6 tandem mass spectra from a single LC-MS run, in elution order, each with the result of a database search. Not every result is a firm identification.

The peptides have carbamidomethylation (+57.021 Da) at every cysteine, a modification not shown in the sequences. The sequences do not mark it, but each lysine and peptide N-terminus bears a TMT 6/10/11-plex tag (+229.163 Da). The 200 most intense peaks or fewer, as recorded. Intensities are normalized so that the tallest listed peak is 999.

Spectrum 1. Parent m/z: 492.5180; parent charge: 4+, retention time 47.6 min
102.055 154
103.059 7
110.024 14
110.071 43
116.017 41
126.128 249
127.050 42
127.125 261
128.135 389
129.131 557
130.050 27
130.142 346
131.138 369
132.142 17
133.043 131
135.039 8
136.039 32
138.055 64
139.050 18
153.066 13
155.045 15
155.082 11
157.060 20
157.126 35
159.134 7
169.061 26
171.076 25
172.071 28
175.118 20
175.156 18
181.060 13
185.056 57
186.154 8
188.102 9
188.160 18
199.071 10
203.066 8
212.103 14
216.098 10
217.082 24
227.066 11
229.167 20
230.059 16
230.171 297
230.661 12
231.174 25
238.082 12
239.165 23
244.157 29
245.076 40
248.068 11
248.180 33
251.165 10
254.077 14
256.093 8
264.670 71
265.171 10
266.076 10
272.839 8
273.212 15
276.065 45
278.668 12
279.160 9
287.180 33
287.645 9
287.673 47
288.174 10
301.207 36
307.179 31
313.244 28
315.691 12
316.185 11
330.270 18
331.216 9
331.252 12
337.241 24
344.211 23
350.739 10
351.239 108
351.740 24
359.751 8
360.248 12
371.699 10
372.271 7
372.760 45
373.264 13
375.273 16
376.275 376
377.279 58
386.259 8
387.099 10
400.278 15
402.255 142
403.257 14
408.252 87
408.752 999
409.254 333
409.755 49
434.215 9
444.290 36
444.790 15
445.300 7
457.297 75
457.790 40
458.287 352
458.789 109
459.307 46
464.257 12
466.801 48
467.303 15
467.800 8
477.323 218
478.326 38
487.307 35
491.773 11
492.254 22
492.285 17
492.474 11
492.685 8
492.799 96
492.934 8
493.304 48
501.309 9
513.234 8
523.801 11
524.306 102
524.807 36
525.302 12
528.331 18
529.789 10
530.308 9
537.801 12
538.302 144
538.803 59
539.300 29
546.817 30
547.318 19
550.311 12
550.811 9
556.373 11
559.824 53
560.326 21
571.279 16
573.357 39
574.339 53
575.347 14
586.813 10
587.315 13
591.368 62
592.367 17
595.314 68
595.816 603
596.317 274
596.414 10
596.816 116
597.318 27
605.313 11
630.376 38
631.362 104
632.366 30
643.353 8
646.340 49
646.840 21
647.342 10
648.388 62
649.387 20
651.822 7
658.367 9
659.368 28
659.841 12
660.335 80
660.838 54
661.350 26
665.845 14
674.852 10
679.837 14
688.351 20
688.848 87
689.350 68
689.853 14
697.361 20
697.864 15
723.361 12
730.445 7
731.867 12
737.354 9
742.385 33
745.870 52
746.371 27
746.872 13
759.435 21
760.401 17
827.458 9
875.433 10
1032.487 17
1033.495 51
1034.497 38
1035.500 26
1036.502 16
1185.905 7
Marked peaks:
376.275,y1
477.323,y2
239.165,y2++
591.368,y3
648.388,y4
344.211,b1
351.239,b2++
408.752,b3++
458.287,b4++
538.302,b5++
595.816,b6++
660.335,b7++
688.848,b8++
745.870,b9++
573.357,y3-H2O
574.339,y3-NH3
287.180,y3-H2O++
287.673,y3-NH3++
630.376,y4-H2O
631.362,y4-NH3
315.691,y4-H2O++
316.185,y4-NH3++
760.401,y5-NH3
875.433,y6-NH3
529.789,b5-NH3++
586.813,b6-H2O++
651.822,b7-NH3++
679.837,b8-H2O++
737.354,b9-NH3++
172.071,int. GN
188.102,int. NT-CO
216.098,int. NT
217.082,int. DE-CO
227.066,int. DE-H2O
245.076,int. DE
248.068,int. CD-CO
276.065,int. CD
102.055,Imm-E
133.043,Imm-C(cam)
230.171,whole tag
126.128,tag reporter
127.125,tag reporter
128.135,tag reporter
129.131,tag reporter
130.142,tag reporter
131.138,tag reporter
103.059,Imm-E isotope
132.142,tag reporter isotope
231.174,whole tag isotope
288.174,y3-NH3++ isotope
351.740,b2++ isotope
377.279,y1 isotope
409.254,b3++ isotope
409.755,b3++ 2nd isotope
458.789,b4++ isotope
478.326,y2 isotope
538.803,b5++ isotope
539.300,b5++ 2nd isotope
575.347,y3-NH3 isotope
587.315,b6-H2O++ isotope
592.367,y3 isotope
596.317,b6++ isotope
596.816,b6++ 2nd isotope
597.318,b6++ 3rd isotope
632.366,y4-NH3 isotope
649.387,y4 isotope
660.838,b7++ isotope
689.350,b8++ isotope
689.853,b8++ 2nd isotope
746.371,b9++ isotope
746.872,b9++ 2nd isotope
Putative IDs:
- NKDVCDEGNTK, 99%
Mass error: +1.6 ppm
Bonds covered: 10 of 10
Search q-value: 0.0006
Cleavage: one end was not made by the enzyme

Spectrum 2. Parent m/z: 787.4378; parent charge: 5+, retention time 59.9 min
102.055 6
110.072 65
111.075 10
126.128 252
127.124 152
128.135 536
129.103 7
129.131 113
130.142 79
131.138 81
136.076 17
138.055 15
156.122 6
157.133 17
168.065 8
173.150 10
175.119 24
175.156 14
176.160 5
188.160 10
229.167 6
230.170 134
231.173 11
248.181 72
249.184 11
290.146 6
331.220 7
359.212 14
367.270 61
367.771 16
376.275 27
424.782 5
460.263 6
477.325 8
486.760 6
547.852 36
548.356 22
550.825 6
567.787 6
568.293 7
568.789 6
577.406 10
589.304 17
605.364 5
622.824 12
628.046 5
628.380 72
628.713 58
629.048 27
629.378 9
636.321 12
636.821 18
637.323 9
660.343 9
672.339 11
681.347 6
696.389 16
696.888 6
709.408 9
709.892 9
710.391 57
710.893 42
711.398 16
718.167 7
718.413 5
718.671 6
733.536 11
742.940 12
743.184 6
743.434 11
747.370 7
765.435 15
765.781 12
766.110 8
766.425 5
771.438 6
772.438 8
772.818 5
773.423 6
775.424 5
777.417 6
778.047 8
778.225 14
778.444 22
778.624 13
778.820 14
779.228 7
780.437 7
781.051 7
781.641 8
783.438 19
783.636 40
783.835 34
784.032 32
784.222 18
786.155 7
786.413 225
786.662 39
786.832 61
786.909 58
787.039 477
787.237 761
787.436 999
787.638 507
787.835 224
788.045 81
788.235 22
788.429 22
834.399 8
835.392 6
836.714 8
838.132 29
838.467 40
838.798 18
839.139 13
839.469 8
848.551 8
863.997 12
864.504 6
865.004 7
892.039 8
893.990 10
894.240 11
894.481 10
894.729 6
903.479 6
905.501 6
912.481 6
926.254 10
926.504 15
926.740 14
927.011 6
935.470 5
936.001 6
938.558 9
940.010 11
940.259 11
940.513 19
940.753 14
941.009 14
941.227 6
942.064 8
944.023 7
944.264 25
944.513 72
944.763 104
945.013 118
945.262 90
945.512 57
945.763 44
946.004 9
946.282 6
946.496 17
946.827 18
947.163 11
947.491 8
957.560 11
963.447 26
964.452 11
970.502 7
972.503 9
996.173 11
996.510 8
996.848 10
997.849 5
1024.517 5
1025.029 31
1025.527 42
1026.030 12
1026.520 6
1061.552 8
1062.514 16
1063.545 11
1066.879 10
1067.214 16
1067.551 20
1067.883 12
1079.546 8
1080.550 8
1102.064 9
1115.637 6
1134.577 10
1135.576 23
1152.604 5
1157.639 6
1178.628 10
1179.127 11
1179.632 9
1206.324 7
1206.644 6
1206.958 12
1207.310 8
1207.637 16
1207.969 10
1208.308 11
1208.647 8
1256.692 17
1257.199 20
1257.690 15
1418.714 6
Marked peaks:
376.275,y1
733.536,y2
367.270,y2++
848.551,y3
424.782,y3++
547.852,y5++
605.364,y6++
942.064,y10++
628.380,y10+++
709.408,y12+++
1157.639,y14++
1256.692,y16++
838.132,y16+++
359.212,b1
460.263,b2
589.304,b3
660.343,b4
747.370,b5
834.399,b6
963.447,b7
1062.514,b8
710.391,b9++
903.479,b13++
1025.029,b15++
946.496,b20+++
1066.879,b23+++
331.220,a1
783.438,precursor-H2O^5
783.636,precursor-NH3^5
787.039,precursor^5
102.055,Imm-E
230.170,whole tag
126.128,tag reporter
127.124,tag reporter
128.135,tag reporter
129.131,tag reporter
130.142,tag reporter
131.138,tag reporter
231.173,whole tag isotope
367.771,y2++ isotope
548.356,y5++ isotope
628.713,y10+++ isotope
629.048,y10+++ 2nd isotope
629.378,y10+++ 3rd isotope
710.893,b9++ isotope
711.398,b9++ 2nd isotope
783.835,precursor-NH3^5 isotope
784.032,precursor-NH3^5 2nd isotope
787.237,precursor^5 isotope
787.436,precursor^5 2nd isotope
787.638,precursor^5 3rd isotope
838.467,y16+++ isotope
838.798,y16+++ 2nd isotope
839.139,y16+++ 3rd isotope
946.827,b20+++ isotope
947.163,b20+++ 2nd isotope
947.491,b20+++ 3rd isotope
964.452,b7 isotope
1025.527,b15++ isotope
1026.030,b15++ 2nd isotope
1067.214,b23+++ isotope
1067.551,b23+++ 2nd isotope
1067.883,b23+++ 3rd isotope
1257.199,y16++ isotope
1257.690,y16++ 2nd isotope
Putative IDs:
- ETEASSEVKPTSTQDTSQKDFVDKK at M+2, 99%
Bonds covered: 17 of 24
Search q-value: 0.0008

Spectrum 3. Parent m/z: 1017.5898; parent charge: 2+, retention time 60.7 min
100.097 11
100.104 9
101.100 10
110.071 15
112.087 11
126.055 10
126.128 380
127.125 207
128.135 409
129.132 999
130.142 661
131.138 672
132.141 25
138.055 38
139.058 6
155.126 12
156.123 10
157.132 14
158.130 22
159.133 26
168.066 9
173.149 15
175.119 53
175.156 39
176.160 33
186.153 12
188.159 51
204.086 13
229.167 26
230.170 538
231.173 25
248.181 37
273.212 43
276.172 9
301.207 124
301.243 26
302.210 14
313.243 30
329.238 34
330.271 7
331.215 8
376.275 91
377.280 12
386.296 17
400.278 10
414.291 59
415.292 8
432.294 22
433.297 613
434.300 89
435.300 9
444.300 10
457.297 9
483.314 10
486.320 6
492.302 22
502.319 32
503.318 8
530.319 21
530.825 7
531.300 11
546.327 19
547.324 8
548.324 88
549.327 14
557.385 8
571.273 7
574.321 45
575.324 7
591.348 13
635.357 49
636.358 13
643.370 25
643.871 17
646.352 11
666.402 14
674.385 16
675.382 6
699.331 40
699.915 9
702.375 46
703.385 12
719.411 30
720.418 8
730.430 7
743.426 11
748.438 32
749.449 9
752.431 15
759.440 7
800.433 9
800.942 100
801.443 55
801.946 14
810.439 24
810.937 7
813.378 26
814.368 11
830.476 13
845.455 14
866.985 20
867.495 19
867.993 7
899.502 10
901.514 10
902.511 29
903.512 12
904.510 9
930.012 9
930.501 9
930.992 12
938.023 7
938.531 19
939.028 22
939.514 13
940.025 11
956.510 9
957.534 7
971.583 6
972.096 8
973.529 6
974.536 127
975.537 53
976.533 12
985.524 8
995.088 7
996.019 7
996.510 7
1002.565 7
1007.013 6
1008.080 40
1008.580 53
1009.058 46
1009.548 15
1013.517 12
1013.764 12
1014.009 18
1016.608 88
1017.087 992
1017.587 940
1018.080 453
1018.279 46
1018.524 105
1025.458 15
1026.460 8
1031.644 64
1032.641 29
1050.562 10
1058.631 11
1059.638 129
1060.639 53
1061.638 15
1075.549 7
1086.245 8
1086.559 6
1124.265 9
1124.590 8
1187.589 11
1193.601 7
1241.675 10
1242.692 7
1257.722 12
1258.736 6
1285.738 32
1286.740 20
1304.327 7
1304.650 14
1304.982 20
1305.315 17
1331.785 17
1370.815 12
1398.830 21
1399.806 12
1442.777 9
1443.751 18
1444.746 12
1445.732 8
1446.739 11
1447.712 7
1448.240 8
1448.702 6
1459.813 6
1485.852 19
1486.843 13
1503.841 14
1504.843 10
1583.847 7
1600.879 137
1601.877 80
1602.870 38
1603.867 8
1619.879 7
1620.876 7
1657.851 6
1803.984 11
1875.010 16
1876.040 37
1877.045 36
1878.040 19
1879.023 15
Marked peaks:
376.275,y1
433.297,y2
548.324,y3
635.357,y4
748.438,y5
974.536,y7
1331.785,y8
666.402,y8++
730.430,y9++
1619.879,y10
810.439,y10++
866.985,y11++
301.207,b1
414.291,b2
574.321,b3
702.375,b4
1059.638,b5
1285.738,b7
643.370,b7++
1398.830,b8
699.915,b8++
1485.852,b9
743.426,b9++
1600.879,b10
800.942,b10++
531.300,y3-NH3
1583.847,b10-NH3
273.212,a1
386.296,a2
546.327,a3
674.385,a4
1031.644,a5
1370.815,a8
1008.080,precursor-H2O++
1017.087,precursor++
486.320,int. QK
646.352,int. CQK
759.440,int. LCQK
230.170,whole tag
126.128,tag reporter
127.125,tag reporter
128.135,tag reporter
129.132,tag reporter
130.142,tag reporter
131.138,tag reporter
132.141,tag reporter isotope
231.173,whole tag isotope
302.210,b1 isotope
377.280,y1 isotope
415.292,b2 isotope
434.300,y2 isotope
435.300,y2 2nd isotope
549.327,y3 isotope
575.324,b3 isotope
636.358,y4 isotope
643.871,b7++ isotope
801.443,b10++ isotope
801.946,b10++ 2nd isotope
810.937,y10++ isotope
975.537,y7 isotope
976.533,y7 2nd isotope
1008.580,precursor-H2O++ isotope
1017.587,precursor++ isotope
1018.080,precursor++ 2nd isotope
1032.641,a5 isotope
1060.639,b5 isotope
1061.638,b5 2nd isotope
1286.740,b7 isotope
1486.843,b9 isotope
1601.877,b10 isotope
1602.870,b10 2nd isotope
1603.867,b10 3rd isotope
1620.876,y10 isotope
Putative IDs:
- ALCQKPEISN[Deamidated]GK at M+1, 90%
Bonds covered: 10 of 11

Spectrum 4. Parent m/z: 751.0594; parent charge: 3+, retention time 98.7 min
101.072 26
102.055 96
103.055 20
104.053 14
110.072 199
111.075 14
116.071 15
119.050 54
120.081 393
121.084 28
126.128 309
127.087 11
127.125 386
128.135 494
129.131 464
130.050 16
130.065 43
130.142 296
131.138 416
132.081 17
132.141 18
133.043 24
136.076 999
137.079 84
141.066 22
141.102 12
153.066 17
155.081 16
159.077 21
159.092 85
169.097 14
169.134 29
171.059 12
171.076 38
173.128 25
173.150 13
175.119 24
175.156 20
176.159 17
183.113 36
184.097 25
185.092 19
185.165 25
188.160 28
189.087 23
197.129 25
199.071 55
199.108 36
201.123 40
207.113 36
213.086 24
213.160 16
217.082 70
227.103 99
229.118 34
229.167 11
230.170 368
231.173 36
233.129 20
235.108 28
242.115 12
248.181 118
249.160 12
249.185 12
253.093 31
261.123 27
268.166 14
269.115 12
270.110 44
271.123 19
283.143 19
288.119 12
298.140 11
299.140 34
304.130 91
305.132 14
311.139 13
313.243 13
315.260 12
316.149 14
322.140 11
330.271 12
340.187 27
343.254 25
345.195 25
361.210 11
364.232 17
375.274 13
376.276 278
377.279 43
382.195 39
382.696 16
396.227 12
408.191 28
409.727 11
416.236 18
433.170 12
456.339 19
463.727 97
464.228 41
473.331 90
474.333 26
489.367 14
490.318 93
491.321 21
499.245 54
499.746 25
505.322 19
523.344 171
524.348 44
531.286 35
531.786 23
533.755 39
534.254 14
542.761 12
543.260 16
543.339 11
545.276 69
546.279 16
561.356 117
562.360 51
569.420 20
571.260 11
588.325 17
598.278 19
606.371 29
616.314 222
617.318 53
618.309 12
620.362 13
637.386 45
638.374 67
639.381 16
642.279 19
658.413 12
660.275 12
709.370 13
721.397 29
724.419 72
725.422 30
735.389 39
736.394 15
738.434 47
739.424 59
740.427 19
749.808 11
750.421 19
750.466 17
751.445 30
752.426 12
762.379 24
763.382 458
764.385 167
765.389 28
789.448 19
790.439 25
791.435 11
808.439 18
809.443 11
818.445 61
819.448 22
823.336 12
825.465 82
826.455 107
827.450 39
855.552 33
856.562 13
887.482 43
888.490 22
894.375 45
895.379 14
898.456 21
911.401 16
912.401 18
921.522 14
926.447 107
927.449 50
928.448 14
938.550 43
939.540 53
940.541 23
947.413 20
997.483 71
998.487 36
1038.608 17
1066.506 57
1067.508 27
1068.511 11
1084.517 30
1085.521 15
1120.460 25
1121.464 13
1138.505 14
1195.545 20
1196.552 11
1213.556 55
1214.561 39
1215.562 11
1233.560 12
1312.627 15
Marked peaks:
376.276,y1
523.344,y2
638.374,y3
739.424,y4
826.455,y5
939.540,y6
1038.608,y7
345.195,b1
416.236,b2
545.276,b3
616.314,b4
763.382,b5
926.447,b6
997.483,b7
1084.517,b8
1213.556,b9
1312.627,b10
620.362,y3-H2O
361.210,y4-H2O++
808.439,y5-H2O
921.522,y6-H2O
1066.506,b8-H2O
1195.545,b9-H2O
735.389,a5
898.456,a6
141.066,int. AS-H2O
159.077,int. AS
171.076,int. ST-H2O
173.128,int. LS-CO
183.113,int. LS-H2O
185.165,int. VL-CO
189.087,int. ST
199.071,int. SE-H2O
201.123,int. LS
207.113,int. YA-CO
213.160,int. VL
217.082,int. SE
229.118,int. EV
235.108,int. YA
270.110,int. ASE-H2O
283.143,int. FY-CO
288.119,int. ASE
298.140,int. SEV-H2O
304.130,int. YAS-H2O
311.139,int. FY
316.149,int. SEV
322.140,int. YAS
102.055,Imm-E
120.081,Imm-F
136.076,Imm-Y
230.170,whole tag
126.128,tag reporter
127.125,tag reporter
128.135,tag reporter
129.131,tag reporter
130.142,tag reporter
131.138,tag reporter
121.084,Imm-F isotope
132.141,tag reporter isotope
137.079,Imm-Y isotope
231.173,whole tag isotope
305.132,int. YAS-H2O isotope
377.279,y1 isotope
524.348,y2 isotope
546.279,b3 isotope
617.318,b4 isotope
639.381,y3 isotope
736.394,a5 isotope
740.427,y4 isotope
764.385,b5 isotope
765.389,b5 2nd isotope
809.443,y5-H2O isotope
927.449,b6 isotope
928.448,b6 2nd isotope
940.541,y6 isotope
998.487,b7 isotope
1067.508,b8-H2O isotope
1068.511,b8-H2O 2nd isotope
1085.521,b8 isotope
1196.552,b9-H2O isotope
1214.561,b9 isotope
1215.562,b9 2nd isotope
Putative IDs:
- DAEAFYASEVLSTN[Deamidated]FK, 55%
- DAEAFYASEVLSTNFK at M+1, 40%

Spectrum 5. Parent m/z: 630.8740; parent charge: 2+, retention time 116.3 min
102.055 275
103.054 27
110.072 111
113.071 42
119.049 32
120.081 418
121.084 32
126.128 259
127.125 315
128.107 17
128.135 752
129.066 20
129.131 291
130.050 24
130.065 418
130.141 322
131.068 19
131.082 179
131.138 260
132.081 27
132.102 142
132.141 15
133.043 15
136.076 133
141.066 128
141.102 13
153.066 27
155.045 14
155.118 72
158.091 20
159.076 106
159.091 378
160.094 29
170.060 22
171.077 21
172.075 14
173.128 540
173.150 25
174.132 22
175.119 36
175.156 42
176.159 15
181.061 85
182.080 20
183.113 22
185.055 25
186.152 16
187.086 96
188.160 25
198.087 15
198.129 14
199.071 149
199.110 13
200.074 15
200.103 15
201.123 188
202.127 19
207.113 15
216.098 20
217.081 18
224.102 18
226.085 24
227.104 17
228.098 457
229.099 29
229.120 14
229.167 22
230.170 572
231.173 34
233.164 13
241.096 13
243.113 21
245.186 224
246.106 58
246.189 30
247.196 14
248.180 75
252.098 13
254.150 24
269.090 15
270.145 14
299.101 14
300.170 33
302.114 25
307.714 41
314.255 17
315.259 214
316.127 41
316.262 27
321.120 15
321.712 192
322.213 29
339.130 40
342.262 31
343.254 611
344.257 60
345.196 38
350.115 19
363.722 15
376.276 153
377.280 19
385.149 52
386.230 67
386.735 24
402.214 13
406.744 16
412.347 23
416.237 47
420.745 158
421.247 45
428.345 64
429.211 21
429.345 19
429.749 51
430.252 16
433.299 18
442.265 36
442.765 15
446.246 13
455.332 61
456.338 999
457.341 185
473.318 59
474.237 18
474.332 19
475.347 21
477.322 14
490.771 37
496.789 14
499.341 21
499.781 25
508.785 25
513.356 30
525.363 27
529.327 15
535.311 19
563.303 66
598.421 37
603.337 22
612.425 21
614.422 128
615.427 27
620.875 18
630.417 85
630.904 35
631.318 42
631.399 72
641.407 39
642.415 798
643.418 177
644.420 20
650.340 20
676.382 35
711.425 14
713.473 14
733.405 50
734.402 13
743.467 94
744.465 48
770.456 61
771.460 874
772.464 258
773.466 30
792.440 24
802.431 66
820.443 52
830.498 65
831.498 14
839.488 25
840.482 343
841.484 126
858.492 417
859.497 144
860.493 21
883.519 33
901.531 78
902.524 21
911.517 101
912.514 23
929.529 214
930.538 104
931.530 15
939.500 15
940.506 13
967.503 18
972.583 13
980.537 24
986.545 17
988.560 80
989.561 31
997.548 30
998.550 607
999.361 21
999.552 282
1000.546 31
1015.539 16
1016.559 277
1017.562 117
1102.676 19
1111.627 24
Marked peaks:
132.102,y1
245.186,y2
343.254,b1
456.338,b2
642.415,b3
771.460,b4
858.492,b5
929.529,b6
1016.559,b7
840.482,b5-H2O
911.517,b6-H2O
998.550,b7-H2O
1111.627,b8-H2O
315.259,a1
428.345,a2
614.422,a3
743.467,a4
830.498,a5
901.531,a6
988.560,a7
131.082,int. SA-CO
141.066,int. SA-H2O
159.076,int. SA
173.128,int. SL-CO
183.113,int. SL-H2O
199.071,int. ES-H2O
201.123,int. SL
217.081,int. ES
228.098,int. SAS-H2O
246.106,int. SAS
300.170,int. LW
316.127,int. WE
429.211,int. LWE
102.055,Imm-E
159.091,Imm-W
230.170,whole tag
126.128,tag reporter
127.125,tag reporter
128.135,tag reporter
129.131,tag reporter
130.141,tag reporter
131.138,tag reporter
132.141,tag reporter isotope
160.094,Imm-W isotope
174.132,int. SL-CO isotope
200.074,int. ES-H2O isotope
202.127,int. SL isotope
229.099,int. SAS-H2O isotope
231.173,whole tag isotope
246.189,y2 isotope
316.262,a1 isotope
344.257,b1 isotope
429.345,a2 isotope
457.341,b2 isotope
615.427,a3 isotope
643.418,b3 isotope
644.420,b3 2nd isotope
744.465,a4 isotope
772.464,b4 isotope
773.466,b4 2nd isotope
831.498,a5 isotope
841.484,b5-H2O isotope
859.497,b5 isotope
860.493,b5 2nd isotope
912.514,b6-H2O isotope
930.538,b6 isotope
989.561,a7 isotope
999.552,b7-H2O isotope
1017.562,b7 isotope
Putative IDs:
- ILWESASLL, 99%
Mass error: +0.5 ppm
Bonds covered: 8 of 8
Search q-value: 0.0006
Cleavage: one end was not made by the enzyme

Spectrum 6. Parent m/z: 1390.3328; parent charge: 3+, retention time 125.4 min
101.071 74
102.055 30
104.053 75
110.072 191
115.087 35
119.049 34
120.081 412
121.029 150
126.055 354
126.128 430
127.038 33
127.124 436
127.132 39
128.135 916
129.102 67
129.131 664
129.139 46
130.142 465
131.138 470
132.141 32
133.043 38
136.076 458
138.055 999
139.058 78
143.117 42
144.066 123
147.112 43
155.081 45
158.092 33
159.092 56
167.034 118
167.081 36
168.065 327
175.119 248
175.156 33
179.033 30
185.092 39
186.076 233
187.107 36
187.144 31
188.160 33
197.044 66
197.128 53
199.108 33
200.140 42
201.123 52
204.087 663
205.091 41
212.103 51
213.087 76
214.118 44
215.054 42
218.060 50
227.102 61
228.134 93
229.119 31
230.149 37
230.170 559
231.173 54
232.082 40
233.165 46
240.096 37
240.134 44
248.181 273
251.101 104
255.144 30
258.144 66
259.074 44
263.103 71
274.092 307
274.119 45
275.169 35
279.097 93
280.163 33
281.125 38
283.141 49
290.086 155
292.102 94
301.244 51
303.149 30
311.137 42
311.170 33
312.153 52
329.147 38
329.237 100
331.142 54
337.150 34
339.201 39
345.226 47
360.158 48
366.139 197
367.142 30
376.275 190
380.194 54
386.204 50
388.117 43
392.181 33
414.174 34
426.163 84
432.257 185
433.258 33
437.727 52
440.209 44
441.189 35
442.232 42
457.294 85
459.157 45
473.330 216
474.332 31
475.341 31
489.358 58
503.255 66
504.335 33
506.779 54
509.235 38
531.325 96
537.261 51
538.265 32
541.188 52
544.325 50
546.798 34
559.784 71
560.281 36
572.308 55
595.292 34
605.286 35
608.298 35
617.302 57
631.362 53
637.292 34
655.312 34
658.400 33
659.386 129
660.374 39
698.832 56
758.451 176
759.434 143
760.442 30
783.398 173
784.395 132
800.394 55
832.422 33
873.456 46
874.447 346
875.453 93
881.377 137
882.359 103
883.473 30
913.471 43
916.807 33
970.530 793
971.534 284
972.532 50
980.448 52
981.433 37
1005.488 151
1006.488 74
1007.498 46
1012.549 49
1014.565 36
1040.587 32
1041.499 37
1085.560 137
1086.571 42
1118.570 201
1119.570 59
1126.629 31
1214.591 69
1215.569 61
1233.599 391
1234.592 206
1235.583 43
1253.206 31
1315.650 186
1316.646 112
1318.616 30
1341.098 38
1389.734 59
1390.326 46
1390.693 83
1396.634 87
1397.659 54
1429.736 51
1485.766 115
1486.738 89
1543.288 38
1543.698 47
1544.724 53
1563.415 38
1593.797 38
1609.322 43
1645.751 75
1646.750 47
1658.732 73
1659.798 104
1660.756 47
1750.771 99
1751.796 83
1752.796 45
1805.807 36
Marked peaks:
175.119,y1
345.226,y3
432.257,y4
531.325,y5
659.386,y6
758.451,y7
970.530,y9
1085.560,y10
1214.591,y11
1315.650,y12
1485.766,y14
329.237,b1
457.294,b2
544.325,b3
631.362,b4
874.447,b6
1005.488,b7
1118.570,b8
1233.599,b9
1805.807,b13
158.092,y1-NH3
301.244,a1
240.134,int. SGI-H2O
258.144,int. SGI
312.153,int. PDV
329.147,int. DVN
331.142,int. LCG
360.158,int. DML
392.181,int. LDY
426.163,int. DYF
442.232,int. DVNL
101.071,Imm-Q
102.055,Imm-E
104.053,Imm-M
120.081,Imm-F
133.043,Imm-C(cam)
136.076,Imm-Y
230.170,whole tag
126.128,tag reporter
127.124,tag reporter
127.132,tag reporter
128.135,tag reporter
129.131,tag reporter
129.139,tag reporter
130.142,tag reporter
131.138,tag reporter
132.141,tag reporter isotope
231.173,whole tag isotope
433.258,y4 isotope
875.453,b6 isotope
971.534,y9 isotope
972.532,y9 2nd isotope
1006.488,b7 isotope
1007.498,b7 2nd isotope
1086.571,y10 isotope
1119.570,b8 isotope
1234.592,b9 isotope
1316.646,y12 isotope
Putative IDs:
- VQSSQDMLDYFDFIYDVNLCGLTEDPDVQVSGIR at M+1, 95%
- VQSSQDMLDYFDFIYDVN[Deamidated]LCGLTEDPDVQVSGIR, 5%
Bonds covered: 20 of 33
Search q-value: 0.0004

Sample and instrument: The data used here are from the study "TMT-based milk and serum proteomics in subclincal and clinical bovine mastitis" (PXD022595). The material is from Bos taurus. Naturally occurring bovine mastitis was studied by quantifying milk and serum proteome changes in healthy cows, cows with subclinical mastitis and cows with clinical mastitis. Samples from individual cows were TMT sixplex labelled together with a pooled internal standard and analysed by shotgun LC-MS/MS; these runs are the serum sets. The sample: material: serum. Protease used: trypsin. For these measurements the instrument was Q Exactive.